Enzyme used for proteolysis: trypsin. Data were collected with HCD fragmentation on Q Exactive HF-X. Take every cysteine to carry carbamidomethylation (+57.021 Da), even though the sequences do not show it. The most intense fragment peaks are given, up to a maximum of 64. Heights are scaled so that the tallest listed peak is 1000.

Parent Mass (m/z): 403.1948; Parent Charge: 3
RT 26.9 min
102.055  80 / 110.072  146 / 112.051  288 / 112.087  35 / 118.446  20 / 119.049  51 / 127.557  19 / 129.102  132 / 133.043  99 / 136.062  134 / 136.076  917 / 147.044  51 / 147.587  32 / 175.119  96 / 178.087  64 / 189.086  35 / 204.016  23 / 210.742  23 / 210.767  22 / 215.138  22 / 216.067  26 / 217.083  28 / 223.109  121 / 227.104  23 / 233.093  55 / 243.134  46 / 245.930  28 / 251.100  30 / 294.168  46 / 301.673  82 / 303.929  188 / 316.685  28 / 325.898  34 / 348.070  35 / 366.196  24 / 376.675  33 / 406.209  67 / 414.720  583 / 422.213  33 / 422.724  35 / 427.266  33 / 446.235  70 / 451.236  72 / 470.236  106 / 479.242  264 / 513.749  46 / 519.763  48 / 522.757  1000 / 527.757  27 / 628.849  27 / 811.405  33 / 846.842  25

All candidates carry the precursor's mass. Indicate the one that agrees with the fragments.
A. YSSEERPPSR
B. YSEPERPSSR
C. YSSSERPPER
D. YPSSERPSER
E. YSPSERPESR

The answer is B. Matched b and y fragment ions: 4 for A, 8 for B, 4 for C, 2 for D and 4 for E.

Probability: 99%
Fragment matches: y1+ +R = 175.119; y4+ +PSS = 446.235; y5++ +R = 301.673; y6++ +E = 366.196; y7++ +P = 414.720; y8++ +E = 479.242; y9++ +S = 522.757; b2+ +YS = 251.100; y7-NH3+ = 811.405; y7-NH3++ = 406.209; y8-H2O++ = 470.236; y9-H2O++ = 513.749; b2-H2O+ = 233.093; a2+ = 223.109; internal-SE-CO = 189.086; internal-SE = 217.083; internal-EP = 227.104; immonium E = 102.055; immonium R-NH3 = 112.087; immonium Y = 136.076